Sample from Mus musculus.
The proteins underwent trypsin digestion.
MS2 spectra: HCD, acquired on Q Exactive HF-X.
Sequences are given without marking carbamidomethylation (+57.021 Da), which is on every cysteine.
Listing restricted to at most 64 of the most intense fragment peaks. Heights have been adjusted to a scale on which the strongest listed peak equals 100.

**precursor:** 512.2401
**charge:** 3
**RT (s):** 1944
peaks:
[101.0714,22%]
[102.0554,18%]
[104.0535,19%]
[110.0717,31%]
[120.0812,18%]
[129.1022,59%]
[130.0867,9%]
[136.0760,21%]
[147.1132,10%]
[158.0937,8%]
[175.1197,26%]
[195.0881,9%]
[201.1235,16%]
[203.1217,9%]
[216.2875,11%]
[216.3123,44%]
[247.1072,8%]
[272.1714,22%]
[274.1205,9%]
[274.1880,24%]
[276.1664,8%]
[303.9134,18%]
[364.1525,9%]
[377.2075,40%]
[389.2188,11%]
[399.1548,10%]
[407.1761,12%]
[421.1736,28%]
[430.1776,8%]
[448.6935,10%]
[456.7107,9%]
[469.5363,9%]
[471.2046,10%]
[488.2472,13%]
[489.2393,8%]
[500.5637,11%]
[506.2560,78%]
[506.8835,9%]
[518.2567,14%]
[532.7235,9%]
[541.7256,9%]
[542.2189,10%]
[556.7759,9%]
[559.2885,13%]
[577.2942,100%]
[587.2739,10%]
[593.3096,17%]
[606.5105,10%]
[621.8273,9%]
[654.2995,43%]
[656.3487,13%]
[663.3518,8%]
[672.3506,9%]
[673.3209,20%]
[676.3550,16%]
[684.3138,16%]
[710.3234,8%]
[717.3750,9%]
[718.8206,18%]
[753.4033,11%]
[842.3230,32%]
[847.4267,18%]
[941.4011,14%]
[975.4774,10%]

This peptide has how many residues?
Number of residues: 13.

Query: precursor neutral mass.
The neutral mass is 1533.698 Da, from (m/z − 1.00728) × 3.

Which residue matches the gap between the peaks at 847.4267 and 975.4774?
A gap of 128.0507 fits glutamine (Q), residue mass 128.0586.

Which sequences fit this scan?
QYMHQGNVAETTR
Confidence in the match: 99%

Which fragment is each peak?
175.1197 (y1 +R); 276.1664 (y2 +T); 377.2075 (y3 +T); 506.2560 (y4 +E); 577.2942 (y5 +A); 676.3550 (y6 +V); 847.4267 (y8 +GN); 975.4774 (y9 +Q); 488.2472 (y9^2); 556.7759 (y10^2 +H); 430.1776 (b7^2); 158.0937 (y1-NH3); 559.2885 (y5-H2O); 274.1205 (b2-H2O); 542.2189 (b4-H2O); 364.1525 (b6-H2O^2); 842.3230 (b7-NH3); 421.1736 (b7-H2O^2); 941.4011 (b8-NH3); 471.2046 (b8-NH3^2); 101.0714 (a1); 102.0554 (E immonium); 104.0535 (M immonium); 110.0717 (H immonium); 136.0760 (Y immonium)

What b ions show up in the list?
b7.

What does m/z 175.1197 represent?
m/z 175.1197 is identified as y1, representing the last residue (R), charge 1+.

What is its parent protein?
Coiled-coil and C2 domain-containing protein 1B (Cc2d1b, Q8BRN9), residues 630 to 642.